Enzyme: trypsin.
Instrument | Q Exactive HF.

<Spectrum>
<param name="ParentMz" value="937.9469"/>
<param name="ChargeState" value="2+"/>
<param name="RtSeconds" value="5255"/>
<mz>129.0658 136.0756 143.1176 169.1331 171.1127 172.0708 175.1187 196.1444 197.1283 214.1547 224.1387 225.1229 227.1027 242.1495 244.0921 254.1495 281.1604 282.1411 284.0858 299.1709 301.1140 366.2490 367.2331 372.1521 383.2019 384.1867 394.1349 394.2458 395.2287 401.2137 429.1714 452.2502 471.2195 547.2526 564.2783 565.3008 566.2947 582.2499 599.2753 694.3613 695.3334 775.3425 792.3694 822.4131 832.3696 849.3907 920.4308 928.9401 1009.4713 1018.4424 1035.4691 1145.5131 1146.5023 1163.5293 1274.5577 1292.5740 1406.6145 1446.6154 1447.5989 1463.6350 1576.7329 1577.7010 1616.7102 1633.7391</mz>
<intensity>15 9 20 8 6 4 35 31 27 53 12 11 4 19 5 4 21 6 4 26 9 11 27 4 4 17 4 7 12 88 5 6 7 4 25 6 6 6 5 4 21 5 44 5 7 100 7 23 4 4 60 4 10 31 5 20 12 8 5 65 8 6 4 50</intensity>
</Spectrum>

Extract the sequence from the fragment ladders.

For precursor m/z 937.9469 and charge 2+: neutral mass 1873.879 Da.

y series read C-terminus first; origin at water plus a proton (19.018):
y1 175.1187: +156.1009 = R
y3 401.2137: +226.0950 = possibly E + P
y4 564.2783: +163.0646 = Y
y6 792.3694: +228.0911 = possibly D + L/I, or E + V, or M + P, or N + N
y7 849.3907: +57.0213 = G
y8 1035.4691: +186.0784 = W
y9 1163.5293: +128.0602 = Q
y10 1292.5740: +129.0447 = E
y11 1406.6145: +114.0405 = N
y12 1463.6350: +57.0205 = G
y13 1576.7329: +113.0979 = L/I
y14 1633.7391: +57.0062 = G
The gap from the last y ion to the whole peptide (MH+) is 241.15, which corresponds to possibly L/I + Q

From a start of one proton (1.007), the b ions read from the N-terminal end:
b2 242.1495: +241.1422 = possibly L/I + Q
b3 299.1709: +57.0214 = G

Reading, N- to C-terminus: [241.1422 Da]GLGNEQWG[228.0911 Da]Y[226.0950 Da]R (unresolved stretches are given as masses). Mass does not tell L from I, so L stands for either.

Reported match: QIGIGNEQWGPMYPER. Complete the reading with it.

QI accounts for the 241.1422 gap (calc. 241.143).
PM accounts for the 228.0911 gap (calc. 228.093).
PE accounts for the 226.0950 gap (calc. 226.095).
Peptide mass: 1873.878 Da (calculated).

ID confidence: 99%
Fragment annotation: 175.1187 y1+, 401.2137 y3+, 564.2783 y4+, 792.3694 y6+, 849.3907 y7+, 1035.4691 y8+, 1163.5293 y9+, 1292.5740 y10+, 1406.6145 y11+, 1463.6350 y12+, 1576.7329 y13+, 1633.7391 y14+, 242.1495 b2+, 299.1709 b3+, 383.2019 y3-H2O+, 384.1867 y3-NH3+, 547.2526 y4-NH3+, 775.3425 y6-NH3+, 832.3696 y7-NH3+, 1018.4424 y8-NH3+, 1145.5131 y9-H2O+, 1146.5023 y9-NH3+, 1274.5577 y10-H2O+, 1446.6154 y12-NH3+, 1616.7102 y14-NH3+, 224.1387 b2-H2O+, 225.1229 b2-NH3+, 281.1604 b3-H2O+, 282.1411 b3-NH3+, 394.2458 b4-H2O+, 395.2287 b4-NH3+, 452.2502 b5-NH3+, 566.2947 b6-NH3+, 695.3334 b7-NH3+, 822.4131 b8-H2O+, 1009.4713 b9-NH3+, 214.1547 a2+, 928.9401 prec-H2O++, 143.1176 internal IG-CO, 171.1127 internal IG, 172.0708 internal GN, 227.1027 internal PE, 244.0921 internal NE, 301.1140 internal GNE, 372.1521 internal NEQ, 429.1714 internal GNEQ, 136.0756 immonium Y